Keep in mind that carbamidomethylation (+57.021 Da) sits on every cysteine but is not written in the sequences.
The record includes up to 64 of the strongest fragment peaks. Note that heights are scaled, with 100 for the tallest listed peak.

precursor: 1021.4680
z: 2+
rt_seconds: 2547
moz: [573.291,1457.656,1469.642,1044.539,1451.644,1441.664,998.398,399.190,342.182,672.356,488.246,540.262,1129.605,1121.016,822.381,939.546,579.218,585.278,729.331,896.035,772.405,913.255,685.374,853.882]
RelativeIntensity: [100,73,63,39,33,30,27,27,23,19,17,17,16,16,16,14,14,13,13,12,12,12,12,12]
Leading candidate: NNLGWPYEPFQVPDDVK and an aluminium ion in place of three protons (+23.958 Da), position not fixed by the fragments (tentative)
Observed mass: 2040.921 Da
Assignments: y5 (573.29) | y6 (672.36) | y9 (1044.54) | y12 (1457.66) | y12(2+) (729.33) | y13(2+) (822.38) | b3 (342.18) | b5 (585.28) | b8 (998.40) | b12 (1469.64) | b12-H2O (1451.64)

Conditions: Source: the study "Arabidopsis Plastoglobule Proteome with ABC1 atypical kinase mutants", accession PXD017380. Source species: Arabidopsis thaliana. Recorded for this sample: strain: Col-0; time: 2.5 weeks growth; medium: soil, 16 hour photoperiod. Digestion was done with trypsin. For these measurements the instrument was Q Exactive.